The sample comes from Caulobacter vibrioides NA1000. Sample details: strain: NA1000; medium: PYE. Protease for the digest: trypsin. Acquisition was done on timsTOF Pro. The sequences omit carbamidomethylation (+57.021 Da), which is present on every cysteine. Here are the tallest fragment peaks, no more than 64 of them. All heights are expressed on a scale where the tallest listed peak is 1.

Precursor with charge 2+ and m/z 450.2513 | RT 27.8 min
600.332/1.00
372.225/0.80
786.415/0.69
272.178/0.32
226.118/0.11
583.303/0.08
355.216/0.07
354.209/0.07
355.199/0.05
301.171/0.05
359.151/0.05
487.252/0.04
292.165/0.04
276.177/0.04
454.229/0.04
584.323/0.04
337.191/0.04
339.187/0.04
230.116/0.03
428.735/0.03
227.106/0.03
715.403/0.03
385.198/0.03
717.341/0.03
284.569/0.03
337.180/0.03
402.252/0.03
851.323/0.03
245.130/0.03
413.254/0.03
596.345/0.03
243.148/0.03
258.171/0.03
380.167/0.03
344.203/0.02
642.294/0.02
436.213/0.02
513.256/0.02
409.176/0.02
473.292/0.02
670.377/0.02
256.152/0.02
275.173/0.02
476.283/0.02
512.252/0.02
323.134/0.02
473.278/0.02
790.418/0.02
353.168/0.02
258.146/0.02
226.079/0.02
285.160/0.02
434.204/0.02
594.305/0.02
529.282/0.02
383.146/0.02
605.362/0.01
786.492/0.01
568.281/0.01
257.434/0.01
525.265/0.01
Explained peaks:
275.173  y(2)
372.225  y(3)
487.252  y(4)
600.332  y(5)
786.415  y(6)
413.254  b(3)
258.146  y(2)-NH3
355.199  y(3)-NH3
583.303  y(5)-NH3
385.198  y(6)-NH3++
272.178  a(2)
226.118  PQ internal
454.229  LDPQ internal
512.252  WLDP internal
Candidate peptides:
1) IWLDPQK | 0.99
Modified residues: none
Mass error: -3.6 ppm
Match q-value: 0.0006
Taxon: Caulobacter vibrioides